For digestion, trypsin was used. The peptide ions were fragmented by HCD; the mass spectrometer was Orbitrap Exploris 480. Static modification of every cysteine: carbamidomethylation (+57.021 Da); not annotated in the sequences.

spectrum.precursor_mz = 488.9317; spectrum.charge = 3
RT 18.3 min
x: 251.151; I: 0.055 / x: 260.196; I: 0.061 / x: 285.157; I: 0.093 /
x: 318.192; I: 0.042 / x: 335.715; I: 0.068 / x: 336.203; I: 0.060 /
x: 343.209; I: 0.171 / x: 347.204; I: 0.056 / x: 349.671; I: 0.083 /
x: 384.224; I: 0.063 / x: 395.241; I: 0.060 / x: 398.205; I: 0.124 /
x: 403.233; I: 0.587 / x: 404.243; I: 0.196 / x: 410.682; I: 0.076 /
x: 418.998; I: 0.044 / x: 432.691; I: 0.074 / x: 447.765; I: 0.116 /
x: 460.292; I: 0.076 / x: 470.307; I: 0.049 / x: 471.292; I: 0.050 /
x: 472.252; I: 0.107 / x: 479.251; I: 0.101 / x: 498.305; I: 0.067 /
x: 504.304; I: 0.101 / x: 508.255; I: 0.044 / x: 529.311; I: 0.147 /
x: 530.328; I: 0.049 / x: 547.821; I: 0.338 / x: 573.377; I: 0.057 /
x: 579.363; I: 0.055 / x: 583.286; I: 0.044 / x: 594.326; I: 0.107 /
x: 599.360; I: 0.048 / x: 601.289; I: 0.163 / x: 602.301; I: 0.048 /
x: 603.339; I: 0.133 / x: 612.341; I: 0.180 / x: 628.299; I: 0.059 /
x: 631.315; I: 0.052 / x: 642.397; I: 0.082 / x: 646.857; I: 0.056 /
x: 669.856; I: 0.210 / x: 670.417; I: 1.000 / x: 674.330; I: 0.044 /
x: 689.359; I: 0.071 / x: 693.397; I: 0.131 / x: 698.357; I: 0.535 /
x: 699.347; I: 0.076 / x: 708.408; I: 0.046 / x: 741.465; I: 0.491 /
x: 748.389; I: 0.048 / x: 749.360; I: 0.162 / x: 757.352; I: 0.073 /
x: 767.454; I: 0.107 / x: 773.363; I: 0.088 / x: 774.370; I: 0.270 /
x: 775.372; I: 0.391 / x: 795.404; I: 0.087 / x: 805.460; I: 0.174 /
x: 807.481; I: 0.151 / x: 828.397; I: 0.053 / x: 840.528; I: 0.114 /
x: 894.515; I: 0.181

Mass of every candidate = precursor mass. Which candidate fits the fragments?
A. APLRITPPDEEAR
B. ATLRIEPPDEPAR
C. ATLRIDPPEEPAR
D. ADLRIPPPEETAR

C = ATLRIDPPEEPAR.

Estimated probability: 99%
Interpreted peaks: y3 at 343.209; y6^2+ at 349.671; b7^2+ at 384.224; y7^2+ at 398.205; y4 at 472.252; y5-H2O at 583.286; y5 at 601.289; y11^2+ at 646.857; y6 at 698.357; b7 at 767.454; y7 at 795.404